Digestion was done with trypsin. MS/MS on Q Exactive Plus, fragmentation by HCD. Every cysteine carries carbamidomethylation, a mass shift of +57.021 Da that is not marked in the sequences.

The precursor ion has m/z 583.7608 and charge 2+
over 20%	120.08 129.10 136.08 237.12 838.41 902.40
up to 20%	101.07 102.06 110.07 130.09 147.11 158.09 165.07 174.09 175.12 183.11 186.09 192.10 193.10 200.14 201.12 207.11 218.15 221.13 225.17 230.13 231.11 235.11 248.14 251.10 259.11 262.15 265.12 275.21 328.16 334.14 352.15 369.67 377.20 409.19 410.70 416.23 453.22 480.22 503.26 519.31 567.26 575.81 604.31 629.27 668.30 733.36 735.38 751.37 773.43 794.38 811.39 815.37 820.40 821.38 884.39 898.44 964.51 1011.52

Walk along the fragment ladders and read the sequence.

Precursor (2+) at m/z 583.7608: neutral mass 1165.507 Da.

y ladder (C-terminus first), start = water + proton (19.018):
y1 175.12: +156.10 = R
y2 262.15: +87.03 = S
y3 409.19: +147.04 = M(+15.99)
y4 480.22: +71.03 = A
y5 567.26: +87.04 = S
y6 668.30: +101.04 = T
y7 815.37: +147.07 = F
y8 902.40: +87.03 = S
MH+ - last y ion: 264.11 = a gap that may be T + Y (this step gives no order)

b ions: N-terminus first, starting mass one proton (1.007):
b2 265.12: +264.11 = a gap that may be T + Y (this step gives no order)
b3 352.15: +87.03 = S

What the steps support is [gap 264.11]SFTSAM(ox)SR; they leave the rest open.

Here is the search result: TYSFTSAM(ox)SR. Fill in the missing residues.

- TY: calculated 264.111, observed 264.11
Total: 1165.507 Da calculated, 1165.507 Da from the precursor.

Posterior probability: 0.99
Explained peaks: 120.08 [Imm-F]; 136.08 [Imm-Y]; 158.09 [y_1-NH3]; 175.12 [y_1]; 207.11 [int(SF-CO)]; 235.11 [int(SF)]; 237.12 [a_2]; 251.10 [int(YS)]; 262.15 [y_2]; 265.12 [b_2]; 334.14 [b_3-H2O]; 352.15 [b_3]; 409.19 [y_3]; 416.23 [y_4-CH4SO]; 480.22 [y_4]; 503.26 [y_5-CH4SO]; 567.26 [y_5]; 604.31 [y_6-CH4SO]; 668.30 [y_6]; 751.37 [y_7-CH4SO]; 815.37 [y_7]; 838.41 [y_8-CH4SO]; 884.39 [y_8-H2O]; 902.40 [y_8]